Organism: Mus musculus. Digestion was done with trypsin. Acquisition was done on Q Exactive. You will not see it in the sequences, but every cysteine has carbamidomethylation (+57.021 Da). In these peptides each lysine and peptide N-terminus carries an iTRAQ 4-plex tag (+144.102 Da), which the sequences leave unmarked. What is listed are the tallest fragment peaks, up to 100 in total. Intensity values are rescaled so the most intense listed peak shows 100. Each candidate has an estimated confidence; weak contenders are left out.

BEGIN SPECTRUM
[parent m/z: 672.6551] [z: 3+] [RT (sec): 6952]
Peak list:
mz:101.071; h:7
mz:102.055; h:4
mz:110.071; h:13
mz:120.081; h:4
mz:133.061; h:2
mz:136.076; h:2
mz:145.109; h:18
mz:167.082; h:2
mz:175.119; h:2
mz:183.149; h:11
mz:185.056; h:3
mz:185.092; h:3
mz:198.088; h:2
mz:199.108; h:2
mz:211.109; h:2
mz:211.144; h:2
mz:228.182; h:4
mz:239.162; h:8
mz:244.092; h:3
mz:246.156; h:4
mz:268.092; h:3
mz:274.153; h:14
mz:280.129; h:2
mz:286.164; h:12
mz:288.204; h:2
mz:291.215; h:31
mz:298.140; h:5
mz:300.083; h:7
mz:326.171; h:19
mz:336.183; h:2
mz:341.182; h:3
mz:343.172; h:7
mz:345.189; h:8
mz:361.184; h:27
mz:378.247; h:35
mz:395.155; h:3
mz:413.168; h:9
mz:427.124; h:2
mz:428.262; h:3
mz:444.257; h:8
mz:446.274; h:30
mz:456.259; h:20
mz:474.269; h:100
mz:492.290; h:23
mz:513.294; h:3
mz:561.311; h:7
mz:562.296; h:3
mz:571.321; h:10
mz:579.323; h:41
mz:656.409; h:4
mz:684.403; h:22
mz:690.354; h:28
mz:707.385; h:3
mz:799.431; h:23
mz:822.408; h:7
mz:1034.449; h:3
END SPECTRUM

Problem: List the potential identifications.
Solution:
  ESLPLDLS(ph)DDQSNSK (prob. 0.99)

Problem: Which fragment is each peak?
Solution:
* 291.215 = y1
* 378.247 = y2
* 492.290 = y3
* 579.323 = y4
* 707.385 = y5
* 822.408 = y6
* 274.153 = b1
* 361.184 = b2
* 474.269 = b3
* 571.321 = b4
* 684.403 = b5
* 799.431 = b6
* 561.311 = y4-H2O
* 562.296 = y4-NH3
* 690.354 = y5-NH3
* 345.189 = y5-H2O 2+
* 343.172 = b2-H2O
* 456.259 = b3-H2O
* 246.156 = a1
* 446.274 = a3
* 656.409 = a5
* 183.149 = internal LP-CO
* 211.144 = internal LP
* 244.092 = internal DQ
* 326.171 = internal PLD
* 101.071 = imm(Q)
* 102.055 = imm(E)
* 145.109 = intact tag

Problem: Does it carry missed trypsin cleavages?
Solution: Zero missed sites.